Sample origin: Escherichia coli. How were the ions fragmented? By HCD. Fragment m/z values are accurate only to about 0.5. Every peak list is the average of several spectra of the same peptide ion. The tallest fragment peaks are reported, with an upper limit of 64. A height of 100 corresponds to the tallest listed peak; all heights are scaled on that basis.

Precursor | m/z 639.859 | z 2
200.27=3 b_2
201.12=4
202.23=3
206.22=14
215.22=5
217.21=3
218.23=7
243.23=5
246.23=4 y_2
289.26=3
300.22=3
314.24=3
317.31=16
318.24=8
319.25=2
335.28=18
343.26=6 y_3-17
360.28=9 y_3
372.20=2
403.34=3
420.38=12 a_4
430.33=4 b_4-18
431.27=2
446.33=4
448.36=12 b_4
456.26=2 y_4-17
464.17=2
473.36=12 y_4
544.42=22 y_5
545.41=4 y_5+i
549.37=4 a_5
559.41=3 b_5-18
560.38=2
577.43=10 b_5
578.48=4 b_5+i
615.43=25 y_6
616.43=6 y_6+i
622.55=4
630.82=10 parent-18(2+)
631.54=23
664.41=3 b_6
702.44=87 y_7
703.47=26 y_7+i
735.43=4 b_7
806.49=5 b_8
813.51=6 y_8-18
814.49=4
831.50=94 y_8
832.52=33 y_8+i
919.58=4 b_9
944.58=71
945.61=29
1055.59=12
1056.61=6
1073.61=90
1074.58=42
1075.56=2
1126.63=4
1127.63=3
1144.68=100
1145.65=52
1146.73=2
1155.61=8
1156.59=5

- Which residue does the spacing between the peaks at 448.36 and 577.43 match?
  The observed gap, 129.07, agrees with the residue mass of glutamate (E), 129.04.

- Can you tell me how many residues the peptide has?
  Peptide length = 12 residues.

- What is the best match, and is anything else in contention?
  KAEL[+6.0201]ESAALNAR
Probability correct: 99%

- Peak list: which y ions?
  y2, y3, y4, y5, y6, y7 and y8.

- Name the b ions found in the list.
  b2, b4, b5, b6, b7, b8 and b9.

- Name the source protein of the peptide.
  Phenylalanine--tRNA ligase alpha subunit (pheS, P08312), residues 75 to 86.